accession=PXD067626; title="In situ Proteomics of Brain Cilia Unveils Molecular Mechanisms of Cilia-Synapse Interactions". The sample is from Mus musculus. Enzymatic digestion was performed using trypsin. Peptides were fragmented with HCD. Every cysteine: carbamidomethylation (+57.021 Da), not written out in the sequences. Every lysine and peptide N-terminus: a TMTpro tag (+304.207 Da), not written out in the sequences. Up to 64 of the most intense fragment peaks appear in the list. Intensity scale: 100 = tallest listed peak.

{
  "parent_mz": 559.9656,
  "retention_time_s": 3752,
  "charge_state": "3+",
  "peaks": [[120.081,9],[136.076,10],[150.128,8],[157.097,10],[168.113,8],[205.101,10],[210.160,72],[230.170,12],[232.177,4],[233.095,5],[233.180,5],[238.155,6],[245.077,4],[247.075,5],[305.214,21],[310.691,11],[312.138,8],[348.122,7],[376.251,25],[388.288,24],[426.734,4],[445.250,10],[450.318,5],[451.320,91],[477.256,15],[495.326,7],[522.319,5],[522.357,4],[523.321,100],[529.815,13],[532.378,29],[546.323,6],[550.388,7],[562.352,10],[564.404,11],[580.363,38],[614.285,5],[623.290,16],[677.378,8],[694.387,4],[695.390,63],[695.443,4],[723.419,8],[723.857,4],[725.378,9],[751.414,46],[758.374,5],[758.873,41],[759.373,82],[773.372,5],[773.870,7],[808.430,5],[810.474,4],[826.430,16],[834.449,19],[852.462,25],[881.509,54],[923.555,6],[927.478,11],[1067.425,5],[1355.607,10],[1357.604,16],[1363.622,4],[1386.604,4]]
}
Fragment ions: {"y1": 451.32, "y2": 580.36, "y3": 695.39, "y4": 826.43, "y5": 927.48, "b1": 376.25, "b2": 523.32, "b4": 751.41, "b5": 852.46, "y2-H2O": 562.35, "y3-H2O": 677.38, "b5-H2O": 834.45, "a2": 495.33, "a4": 723.42, "int(MT-CO)": 205.10, "int(MT)": 233.10, "int(DE)": 245.08, "int(MD)": 247.08, "int(TMD)": 348.12, "F immonium": 120.08, "cleaved tag": 305.21}
Proposed sequence: AFPMTMDEK, confident, 99%
Formula: C62[13C]14H122N12[15N]4O21S2 | Monoisotopic mass: 1676.8763 Da | Mass error: -0.8 ppm | Intensity explained: 48% | Backbone bonds with an ion: 7 of 8 | Neutral mass: 1676.875 Da | Residues whose order the peaks leave open: P3-M4